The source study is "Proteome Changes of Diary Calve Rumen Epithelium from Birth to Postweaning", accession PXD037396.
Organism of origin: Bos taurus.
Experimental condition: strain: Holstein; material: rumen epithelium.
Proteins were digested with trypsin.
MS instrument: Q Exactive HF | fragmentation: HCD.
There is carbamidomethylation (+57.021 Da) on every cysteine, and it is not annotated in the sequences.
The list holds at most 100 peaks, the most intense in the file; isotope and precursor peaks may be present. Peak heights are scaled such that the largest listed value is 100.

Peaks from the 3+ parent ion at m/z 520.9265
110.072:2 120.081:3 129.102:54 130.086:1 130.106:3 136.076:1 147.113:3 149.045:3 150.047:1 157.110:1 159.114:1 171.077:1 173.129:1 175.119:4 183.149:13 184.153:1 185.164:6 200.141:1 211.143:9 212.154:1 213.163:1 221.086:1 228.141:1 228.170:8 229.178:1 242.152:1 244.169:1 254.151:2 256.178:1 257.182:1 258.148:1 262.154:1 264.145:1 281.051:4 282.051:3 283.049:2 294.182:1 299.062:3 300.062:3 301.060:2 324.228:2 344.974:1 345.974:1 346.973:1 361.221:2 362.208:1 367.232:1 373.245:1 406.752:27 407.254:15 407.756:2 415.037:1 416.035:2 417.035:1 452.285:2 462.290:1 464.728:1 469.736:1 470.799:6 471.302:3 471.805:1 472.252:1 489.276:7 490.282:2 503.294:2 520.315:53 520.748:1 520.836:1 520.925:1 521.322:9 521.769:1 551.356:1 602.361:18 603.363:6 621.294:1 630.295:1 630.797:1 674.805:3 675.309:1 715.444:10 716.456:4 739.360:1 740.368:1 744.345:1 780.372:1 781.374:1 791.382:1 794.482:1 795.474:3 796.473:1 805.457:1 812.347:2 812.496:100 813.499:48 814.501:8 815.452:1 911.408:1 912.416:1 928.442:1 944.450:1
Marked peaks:
147.113	y1
362.208	y3
791.382	y7
928.442	y8
464.728	y8(2+)
674.805	y12(2+)
213.163	b2
129.102	y1-H2O
130.086	y1-NH3
258.148	y2-NH3
911.408	y8-NH3
185.164	a2
520.925	precursor(3+)
110.072	imm. H
120.081	imm. F
130.106	y1-H2O 13C
675.309	y12(2+) 13C
912.416	y8-NH3 13C
Best match: LVGDFTHDQSVSQK
Match confidence: strong
Formula: C67H105N19O24 | Calculated mass: 1559.7580 Da | Error: -0.2 ppm | Matched intensity: 17% | Backbone bonds with an ion: 5 of 13 | From protein: Nucleoporin 205 (NUP205, A0A3Q1N4S4) | Protein positions: 957-970 | Neutral mass: 1559.758 Da | Residues whose order the peaks leave open: L1-V2, G3-T6, D8-V11, S12-Q13